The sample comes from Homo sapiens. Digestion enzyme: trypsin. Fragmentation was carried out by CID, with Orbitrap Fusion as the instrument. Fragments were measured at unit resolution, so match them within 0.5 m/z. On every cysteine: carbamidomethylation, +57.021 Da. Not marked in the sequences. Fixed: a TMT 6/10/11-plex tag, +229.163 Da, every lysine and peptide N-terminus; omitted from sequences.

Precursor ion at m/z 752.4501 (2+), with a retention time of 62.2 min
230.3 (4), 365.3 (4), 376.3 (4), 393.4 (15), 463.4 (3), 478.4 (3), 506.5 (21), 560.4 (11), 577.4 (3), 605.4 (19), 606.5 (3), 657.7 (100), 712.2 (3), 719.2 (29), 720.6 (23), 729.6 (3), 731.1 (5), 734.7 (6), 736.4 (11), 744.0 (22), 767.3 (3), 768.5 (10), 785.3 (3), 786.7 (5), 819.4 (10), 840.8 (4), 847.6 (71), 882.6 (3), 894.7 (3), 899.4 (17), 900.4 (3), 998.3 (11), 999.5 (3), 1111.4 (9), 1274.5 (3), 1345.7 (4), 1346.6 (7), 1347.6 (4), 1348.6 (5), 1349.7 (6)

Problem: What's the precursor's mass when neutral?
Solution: 1502.886 Da, found by subtracting 1.00728 from the m/z and multiplying the difference by 2.

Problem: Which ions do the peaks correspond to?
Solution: 376.3 (y1); 463.4 (y2); 560.4 (y3); 657.7 (y4); 785.3 (y5); 899.4 (y6); 998.3 (y7); 393.4 (b1); 506.5 (b2); 605.4 (b3); 719.2 (b4); 847.6 (b5); 768.5 (y5-NH3); 882.6 (y6-NH3); 365.3 (a1); 478.4 (a2); 577.4 (a3); 819.4 (a5); 1111.4 (y8 or b8-NH3); 606.5 (b3 iso1); 900.4 (y6 iso1); 999.5 (y7 iso1)

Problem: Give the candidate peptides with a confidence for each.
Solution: YLVNQPPSK - 99%

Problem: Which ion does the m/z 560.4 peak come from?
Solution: That's y3 at m/z 560.4, in other words the last 3 residues (PSK), charge 1+.

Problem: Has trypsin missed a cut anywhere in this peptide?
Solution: Zero.